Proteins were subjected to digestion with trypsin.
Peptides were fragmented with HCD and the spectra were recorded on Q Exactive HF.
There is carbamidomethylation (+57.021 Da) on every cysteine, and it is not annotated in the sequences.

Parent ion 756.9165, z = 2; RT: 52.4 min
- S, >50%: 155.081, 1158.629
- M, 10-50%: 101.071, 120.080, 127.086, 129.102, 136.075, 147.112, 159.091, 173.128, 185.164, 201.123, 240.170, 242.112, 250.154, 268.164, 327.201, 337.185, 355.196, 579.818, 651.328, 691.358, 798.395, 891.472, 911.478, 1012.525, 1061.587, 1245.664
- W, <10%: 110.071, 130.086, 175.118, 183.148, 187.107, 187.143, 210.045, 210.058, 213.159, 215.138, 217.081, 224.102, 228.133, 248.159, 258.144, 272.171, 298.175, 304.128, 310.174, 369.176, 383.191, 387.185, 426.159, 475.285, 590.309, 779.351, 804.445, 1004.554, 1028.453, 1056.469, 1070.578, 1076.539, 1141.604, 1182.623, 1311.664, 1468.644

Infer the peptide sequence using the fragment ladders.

Precursor at m/z 756.9165 and 2+, hence neutral mass 1511.818 Da.

y ions, from the C-terminus, starting at water plus a proton (19.018):
y1 147.112: +128.094 = K
y2 248.159: +101.047 = T
y4 475.285: +227.126 = a gap that fits A + R, or L/I + N, or Q + V (order open)
y5 590.309: +115.024 = D
y6 691.358: +101.049 = T
y7 804.445: +113.087 = L/I
y8 891.472: +87.027 = S
y9 1004.554: +113.082 = L/I
y10 1061.587: +57.033 = G
y11 1158.629: +97.042 = P
y12 1245.664: +87.035 = S
From the final y ion to the whole peptide (MH+): 267.16 = a stretch of undetermined residues

Start at 1.007 (a proton) and follow the b series from the N-terminus:
b2 155.081: +154.074 = a gap that fits G + P (order open)
b3 268.164: +113.083 = L/I
b4 355.196: +87.032 = S

These steps get as far as [154.074]LSPGLSLTD[227.126]TK, leaving the gaps open. Read L as L or I.

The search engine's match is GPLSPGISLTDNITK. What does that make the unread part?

Gap 154.074 -> GP (154.074)
Gap 227.126 -> NI (227.127)
Its calculated mass is 1511.820 Da, and the precursor gives 1511.818.

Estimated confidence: 99%
Identified fragments: 1158.63 y11, 155.08 b2, 173.13 int. LS-CO, 355.20 b4, 891.47 y8, 201.12 int. LS, 579.82 y11++, 1245.66 y12, 127.09 a2, 327.20 a4, 337.19 b4-H2O, 268.16 b3, 129.10 y1-H2O, 242.11 int. SPG, 147.11 y1, 691.36 y6, 250.15 b3-H2O, 1061.59 y10, 240.17 a3, 215.14 int. LT, 475.29 y4, 187.14 int. LT-CO, 1141.60 y11-NH3, 217.08 int. TD, 224.10 int. SPG-H2O, 590.31 y5, 248.16 y2, 804.45 y7, 130.09 y1-NH3, 298.18 int. PLS, 228.13 int. NI, 1004.55 y9, 258.14 int. GIS